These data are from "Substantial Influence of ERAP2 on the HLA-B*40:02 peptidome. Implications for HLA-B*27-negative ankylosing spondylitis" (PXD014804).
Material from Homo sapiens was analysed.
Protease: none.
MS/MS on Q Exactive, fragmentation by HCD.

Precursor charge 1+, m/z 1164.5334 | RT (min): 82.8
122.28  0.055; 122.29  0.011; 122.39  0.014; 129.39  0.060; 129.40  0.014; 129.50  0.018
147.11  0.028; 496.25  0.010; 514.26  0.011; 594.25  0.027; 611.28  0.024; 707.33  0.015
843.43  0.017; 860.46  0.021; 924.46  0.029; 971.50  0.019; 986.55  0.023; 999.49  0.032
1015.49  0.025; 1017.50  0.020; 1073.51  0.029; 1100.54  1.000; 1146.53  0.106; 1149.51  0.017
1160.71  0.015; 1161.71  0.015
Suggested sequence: (pyro)-QEVRDLFQM(ox) (confidence 0.90)
Precursor error: -1.7 ppm
Intensity explained: 78%
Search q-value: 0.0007
Stretches of unproven order: Q1-E2, V3-R4, L6-Q8
Identified fragments: 496.25: b4, 594.25: b5-17, 611.28: b5, 707.33: b6-17, 860.46: y7-64, 924.46: y7, 971.50: a8, 999.49: b8, 1100.54: prec-64, 1146.53: prec-18